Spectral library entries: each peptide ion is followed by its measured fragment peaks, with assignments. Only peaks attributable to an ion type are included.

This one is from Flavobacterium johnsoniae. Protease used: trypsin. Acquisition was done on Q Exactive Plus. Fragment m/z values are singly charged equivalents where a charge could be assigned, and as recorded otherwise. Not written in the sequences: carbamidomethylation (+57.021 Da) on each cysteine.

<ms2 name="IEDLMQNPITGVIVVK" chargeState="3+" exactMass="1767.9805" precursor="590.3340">
<peak_mz>129.102 130.086 147.112 183.149 201.122 211.143 215.138 229.119 243.134 358.163 463.309 471.245 614.423 715.470 730.353 844.388 925.611</peak_mz>
<I>8 15 17 23 6 5 10 5 7 25 10 7 7 100 7 9 7</I>
<annotation>"y1-18" "y1-17" "y1" "int(PI-28)" "int(DL-28)" "int(PI)" "a2" "int(DL)" "b2" "b3" "y9^2" "b4" "y6" "y7" "b6" "b7" "y9"</annotation>
</ms2>
Assignment confidence: high, 99%

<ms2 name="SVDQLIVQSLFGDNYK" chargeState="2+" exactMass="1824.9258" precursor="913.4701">
<peak_mz>129.102 147.113 159.113 187.108 227.175 242.150 244.093 302.134 310.175 315.166 343.163 357.177 405.214 412.181 424.219 430.194 456.246 470.261 515.283 525.267 526.256 539.241 543.279 596.267 638.347 656.363 743.335 856.419 943.453 1053.505 1054.486 1071.511 1170.580 1283.665</peak_mz>
<I>4 4 21 18 4 3 34 9 6 3 4 26 3 6 17 21 3 8 9 20 14 7 25 32 10 9 36 15 45 3 30 36 100 66</I>
<annotation>"y1-18" "y1" "a2" "b2" "int(LI)" "int(QL)" "int(DQ)" "b3" "y2" "int(VQS)" "int(VDQ)" "int(DQL)" "int(SLFG)" "b4-18" "y3" "b4" "int(VDQL)" "int(DQLI)" "a5" "b5-18" "b5-17" "y4" "b5" "y5" "b6-18" "b6" "y6" "y7" "y8" "y9-18" "y9-17" "y9" "y10" "y11"</annotation>
</ms2>
Assignment confidence: high, 99%

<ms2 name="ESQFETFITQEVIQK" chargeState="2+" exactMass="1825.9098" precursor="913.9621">
<peak_mz>257.161 258.145 275.171 276.134 277.118 327.130 345.141 360.155 363.165 378.167 388.255 458.225 474.197 487.323 492.210 593.256 603.238 616.367 621.252 704.287 722.300 727.398 744.428 845.473 851.354 852.343 869.362 905.456 958.556 964.442 965.426 982.458 1105.627 1189.643 1206.673 1317.706 1318.693 1335.712 1340.594 1482.787 1592.825</peak_mz>
<I>4 10 17 3 11 41 12 4 2 5 29 4 15 14 14 5 10 15 6 18 12 2 19 88 8 2 8 3 68 5 2 9 63 3 100 3 4 68 4 51 9</I>
<annotation>"y2-18" "y2-17" "y2" "int(QF)" "int(FE)" "b3-18" "b3" "int(FET-18)" "int(SQF)" "int(FET)" "y3" "int(TQEV)" "b4-18" "y4" "b4" "a5" "b5-18" "y5" "b5" "b6-18" "b6" "y6-17" "y6" "y7" "b7-18" "b7-17" "b7" "parent-17^2" "y8" "b8-18" "b8-17" "b8" "y9" "y10-17" "y10" "y11-18" "y11-17" "y11" "b11" "y12" "y13-18"</annotation>
</ms2>
Assignment confidence: high, 99%

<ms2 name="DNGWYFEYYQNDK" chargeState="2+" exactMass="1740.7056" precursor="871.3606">
<peak_mz>120.081 129.102 130.086 136.075 147.113 159.091 230.076 244.106 283.145 287.099 311.140 376.182 456.153 487.212 504.243 667.304 830.369 959.410 1106.480 1269.546</peak_mz>
<I>21 19 20 36 18 53 49 7 9 49 7 29 16 11 19 44 51 49 100 85</I>
<annotation>"imm(F)" "y1-18" "y1-17" "imm(Y)" "y1" "imm(W)" "b2" "int(GW)" "int(YF-28)" "b3" "int(YF)" "y3" "b4-17" "y4-17" "y4" "y5" "y6" "y7" "y8" "y9"</annotation>
</ms2>
Assignment confidence: high, 99%